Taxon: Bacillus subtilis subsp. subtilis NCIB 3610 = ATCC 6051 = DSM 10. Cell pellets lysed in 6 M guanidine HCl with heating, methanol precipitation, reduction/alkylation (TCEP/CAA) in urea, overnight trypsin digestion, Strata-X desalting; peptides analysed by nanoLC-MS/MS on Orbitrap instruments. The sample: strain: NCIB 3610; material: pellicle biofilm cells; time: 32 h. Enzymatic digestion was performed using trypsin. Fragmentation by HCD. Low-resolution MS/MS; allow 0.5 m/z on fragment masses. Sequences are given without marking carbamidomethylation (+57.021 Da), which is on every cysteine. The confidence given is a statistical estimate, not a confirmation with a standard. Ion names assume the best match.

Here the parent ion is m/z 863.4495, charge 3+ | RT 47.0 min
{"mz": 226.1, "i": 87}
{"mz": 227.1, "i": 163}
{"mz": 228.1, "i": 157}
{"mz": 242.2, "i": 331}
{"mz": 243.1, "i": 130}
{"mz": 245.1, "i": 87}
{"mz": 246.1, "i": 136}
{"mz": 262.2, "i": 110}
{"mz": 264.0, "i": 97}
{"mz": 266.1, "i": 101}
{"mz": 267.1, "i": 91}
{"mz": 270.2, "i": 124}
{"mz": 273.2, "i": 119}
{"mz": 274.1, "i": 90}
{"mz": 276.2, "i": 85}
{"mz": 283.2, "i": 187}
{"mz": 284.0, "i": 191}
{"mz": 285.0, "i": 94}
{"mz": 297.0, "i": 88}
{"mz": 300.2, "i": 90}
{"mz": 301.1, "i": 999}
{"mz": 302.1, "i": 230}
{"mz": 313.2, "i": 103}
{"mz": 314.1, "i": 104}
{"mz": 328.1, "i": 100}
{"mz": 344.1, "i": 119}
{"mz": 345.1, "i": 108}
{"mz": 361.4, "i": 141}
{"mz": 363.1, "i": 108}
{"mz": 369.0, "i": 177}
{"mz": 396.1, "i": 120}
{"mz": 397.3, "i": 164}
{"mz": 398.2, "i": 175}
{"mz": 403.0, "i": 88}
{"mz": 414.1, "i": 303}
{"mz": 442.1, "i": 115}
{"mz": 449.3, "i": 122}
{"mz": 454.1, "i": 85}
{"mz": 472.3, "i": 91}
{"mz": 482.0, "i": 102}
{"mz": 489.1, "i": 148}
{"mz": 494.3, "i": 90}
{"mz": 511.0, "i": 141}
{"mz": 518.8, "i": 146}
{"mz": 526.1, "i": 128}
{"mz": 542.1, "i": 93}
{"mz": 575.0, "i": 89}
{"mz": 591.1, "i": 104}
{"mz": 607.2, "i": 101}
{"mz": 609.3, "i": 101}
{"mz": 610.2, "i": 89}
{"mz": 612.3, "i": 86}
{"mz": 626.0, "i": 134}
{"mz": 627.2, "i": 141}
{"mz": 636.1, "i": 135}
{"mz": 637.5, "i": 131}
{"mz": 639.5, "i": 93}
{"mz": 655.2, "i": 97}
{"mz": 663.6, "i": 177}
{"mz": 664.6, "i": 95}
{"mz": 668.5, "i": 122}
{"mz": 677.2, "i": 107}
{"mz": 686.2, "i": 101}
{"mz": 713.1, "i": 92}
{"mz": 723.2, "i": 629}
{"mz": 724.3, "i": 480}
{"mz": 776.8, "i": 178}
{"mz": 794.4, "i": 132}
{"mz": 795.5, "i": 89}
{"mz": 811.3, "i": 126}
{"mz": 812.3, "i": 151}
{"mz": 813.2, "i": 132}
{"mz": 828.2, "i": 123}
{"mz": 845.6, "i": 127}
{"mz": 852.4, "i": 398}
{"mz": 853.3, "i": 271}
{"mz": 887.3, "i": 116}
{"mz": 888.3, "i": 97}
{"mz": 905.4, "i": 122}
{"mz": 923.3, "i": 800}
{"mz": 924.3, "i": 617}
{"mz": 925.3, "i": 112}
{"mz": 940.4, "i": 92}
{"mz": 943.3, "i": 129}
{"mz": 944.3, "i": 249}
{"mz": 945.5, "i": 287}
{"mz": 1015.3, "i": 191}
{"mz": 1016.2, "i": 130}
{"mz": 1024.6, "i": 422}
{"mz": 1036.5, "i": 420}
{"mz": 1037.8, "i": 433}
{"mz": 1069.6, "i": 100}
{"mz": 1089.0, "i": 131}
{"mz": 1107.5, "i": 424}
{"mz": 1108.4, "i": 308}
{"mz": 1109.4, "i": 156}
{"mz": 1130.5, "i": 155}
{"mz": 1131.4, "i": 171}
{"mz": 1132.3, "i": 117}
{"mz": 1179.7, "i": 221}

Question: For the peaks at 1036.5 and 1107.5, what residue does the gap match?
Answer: The gap is 71.0, which matches alanine (A), residue mass 71.0.

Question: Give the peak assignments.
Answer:
262.2 → y2 +SR
489.1 → y4 +QV
723.2 → y6 +SF
852.4 → y7 +E
923.3 → y8 +A
1036.5 → y9 +L
1107.5 → y10 +A
301.1 → b3 +NGE
414.1 → b4 +L
542.1 → b5 +K
811.3 → b8 +PGD
776.8 → b15²⁺
344.1 → y3-NH3
284.0 → b3-NH3
396.1 → b4-H2O
853.3 → y7 iso1
1108.4 → y10 iso1

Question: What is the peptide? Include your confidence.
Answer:
- NGELKPGDKLDSVQALAESFQVSR (prob. 0.99)